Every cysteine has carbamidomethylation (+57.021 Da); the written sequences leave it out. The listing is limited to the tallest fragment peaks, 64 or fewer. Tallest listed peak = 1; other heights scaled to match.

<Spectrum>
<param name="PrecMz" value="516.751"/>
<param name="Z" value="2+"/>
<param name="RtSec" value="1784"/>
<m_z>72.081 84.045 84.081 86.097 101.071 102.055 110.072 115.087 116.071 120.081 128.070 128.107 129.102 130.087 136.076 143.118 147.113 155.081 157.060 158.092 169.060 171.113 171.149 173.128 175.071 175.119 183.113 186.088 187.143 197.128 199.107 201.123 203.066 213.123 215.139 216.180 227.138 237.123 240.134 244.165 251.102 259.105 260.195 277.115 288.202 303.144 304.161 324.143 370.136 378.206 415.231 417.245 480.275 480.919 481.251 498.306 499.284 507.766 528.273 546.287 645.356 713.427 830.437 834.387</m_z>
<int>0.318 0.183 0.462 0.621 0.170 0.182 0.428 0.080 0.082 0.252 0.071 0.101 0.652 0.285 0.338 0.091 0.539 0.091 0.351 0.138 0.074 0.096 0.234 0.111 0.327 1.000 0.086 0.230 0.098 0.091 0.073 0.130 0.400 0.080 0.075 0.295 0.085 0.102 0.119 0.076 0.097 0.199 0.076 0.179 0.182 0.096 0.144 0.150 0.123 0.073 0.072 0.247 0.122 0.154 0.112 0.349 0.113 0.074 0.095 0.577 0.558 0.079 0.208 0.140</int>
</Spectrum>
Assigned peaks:
- 72.081: V immonium
- 84.045: E-H2O immonium
- 86.097: L/I immonium
- 101.071: Q immonium
- 102.055: E immonium
- 158.092: y1-NH3
- 175.071: a2
- 175.119: y1
- 203.066: b2
- 304.161: y2
- 370.136: b4-H2O
- 378.206: y6-H2O²⁺
- 417.245: y3
- 528.273: y4-H2O
- 546.287: y4
- 645.356: y5
- 830.437: y7
Best hit: SDGQVELER, probability 99%
Modified residues: none | Elemental formula: C41H69N13O18 | Intensity explained: 40% | Protein match: Hsp90 co-chaperone Cdc37 (Cdc37, Q61081) | Species: Mus musculus | Neutral mass: 1031.487 Da | Cleavage: one end was not made by the enzyme | Stretches of unproven order: S1-D2, G3-Q4

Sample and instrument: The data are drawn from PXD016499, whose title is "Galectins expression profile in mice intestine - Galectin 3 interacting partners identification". Sample source (organism): Mus musculus. Experimental condition: strain: C57BL/6; material: jejunum enterocytes. The protein sample was treated with trypsin for digestion. Which fragmentation method? HCD.